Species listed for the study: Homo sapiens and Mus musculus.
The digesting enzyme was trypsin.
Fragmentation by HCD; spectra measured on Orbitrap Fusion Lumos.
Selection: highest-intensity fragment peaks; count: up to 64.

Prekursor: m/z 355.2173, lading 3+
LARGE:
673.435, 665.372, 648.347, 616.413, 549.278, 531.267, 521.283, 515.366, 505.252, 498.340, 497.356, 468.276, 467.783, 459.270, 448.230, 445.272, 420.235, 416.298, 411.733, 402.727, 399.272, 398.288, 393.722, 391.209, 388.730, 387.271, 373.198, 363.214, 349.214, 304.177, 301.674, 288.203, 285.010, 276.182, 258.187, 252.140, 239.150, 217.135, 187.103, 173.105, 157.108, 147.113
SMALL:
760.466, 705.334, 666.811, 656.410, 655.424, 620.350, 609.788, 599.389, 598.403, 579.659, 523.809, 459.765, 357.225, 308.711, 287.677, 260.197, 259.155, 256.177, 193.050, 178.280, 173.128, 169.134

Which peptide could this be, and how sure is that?
1. RFSGTVRLK: firm

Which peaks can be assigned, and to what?
448.230 b4 | 515.366 y4 | 402.727 b7²⁺ | 416.298 y3 | 304.177 b2 | 391.209 b3 | 549.278 b5 | 373.198 b3-H2O | 616.413 y5 | 399.272 y3-NH3 | 420.235 a4 | 498.340 y4-NH3 | 393.722 b7-H2O²⁺ | 349.214 prec-H2O³⁺ | 147.113 y1 | 276.182 a2 | 673.435 y6 | 521.283 a5 | 187.103 b3-H2O²⁺ | 459.270 b8²⁺ | 531.267 b5-H2O | 398.288 y3-H2O | 497.356 y4-H2O | 363.214 a3 | 648.347 b6 | 258.187 y4²⁺ | 760.466 y7 | 599.389 y5-NH3 | 260.197 y2 | 308.711 y5²⁺ | 256.177 internal VR | 620.350 a6 | 598.403 y5-H2O | 357.225 internal TVR | 656.410 y6-NH3 | 655.424 y6-H2O